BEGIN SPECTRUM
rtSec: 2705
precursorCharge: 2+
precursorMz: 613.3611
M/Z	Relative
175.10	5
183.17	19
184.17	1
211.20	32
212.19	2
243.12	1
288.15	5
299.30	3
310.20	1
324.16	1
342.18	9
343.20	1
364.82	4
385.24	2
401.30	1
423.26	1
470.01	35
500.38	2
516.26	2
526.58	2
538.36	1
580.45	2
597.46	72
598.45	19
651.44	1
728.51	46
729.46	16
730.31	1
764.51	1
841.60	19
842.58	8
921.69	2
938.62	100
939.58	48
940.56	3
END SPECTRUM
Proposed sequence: CAIPLMPVIIR (firm)
Modifications: none
Elemental formula: C56H100N14O12S2
Error: -0.8 ppm
Share of listed intensity explained: 80%
Neutral mass: 1224.708 Da
Stretches of unproven order: C1-I3, I9-R11
Ion assignments: {"y(5)++": 299.30, "y(6)++": 364.82, "b(4)": 385.24, "y(3)": 401.30, "y(8)++": 470.01, "y(4)": 500.38, "y(5)-NH3": 580.45, "y(5)": 597.46, "y(5) isotope": 598.45, "y(6)": 728.51, "y(6) isotope": 729.46, "y(7)": 841.60, "y(7) isotope": 842.58, "y(8)": 938.62, "y(8) isotope": 939.58}

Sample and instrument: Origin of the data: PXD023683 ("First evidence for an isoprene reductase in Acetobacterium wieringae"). Conditions of this sample: organism: enrichment culture (Acetobacterium wieringae and Comamonas sp.); material: cells; medium: H2/bicarbonate minimal medium; treatment: isoprene; time: 10 days. Digestion: trypsin. Spectra were acquired by HCD fragmentation; the instrument was Orbitrap Fusion Lumos. Fragment masses are of low resolution, good to about 0.5 m/z.